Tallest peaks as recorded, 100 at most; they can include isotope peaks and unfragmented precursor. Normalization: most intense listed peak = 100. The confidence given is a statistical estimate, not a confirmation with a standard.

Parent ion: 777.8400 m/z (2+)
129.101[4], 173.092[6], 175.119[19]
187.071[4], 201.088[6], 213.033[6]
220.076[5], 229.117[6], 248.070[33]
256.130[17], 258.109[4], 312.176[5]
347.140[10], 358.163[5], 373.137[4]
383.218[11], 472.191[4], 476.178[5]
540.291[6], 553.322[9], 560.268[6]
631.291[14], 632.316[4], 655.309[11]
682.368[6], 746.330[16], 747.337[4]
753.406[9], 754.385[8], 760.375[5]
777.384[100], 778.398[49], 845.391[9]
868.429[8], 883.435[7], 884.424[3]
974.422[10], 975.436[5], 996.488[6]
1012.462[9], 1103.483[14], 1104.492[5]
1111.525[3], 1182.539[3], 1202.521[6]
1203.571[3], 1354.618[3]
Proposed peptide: AEGDGEQDAEGIAHR
Chance of being right: 0.99
Next best: none close
PTMs: none; Elemental formula: C61H95N21O27; Precursor mass error: -3.3 ppm; Bonds covered: 11 of 14; Residues the ladder does not order: A1-E2, G5-E6, G11-I12
Peak assignments:
175.119,y1
312.176,y2
383.218,y3
553.322,y5
682.368,y6
753.406,y7
868.429,y8
996.488,y9
1182.539,y11
1354.618,y13
201.088,b2
258.109,b3
373.137,b4
173.092,a2

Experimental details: The sample originates from Rattus norvegicus. The sample: material: neonatal cardiomyocyte and sympathetic neuron co-culture cells; treatment: co-culture with sympathetic stellate neurons. Enzyme: trypsin. The instrument used was Q Exactive.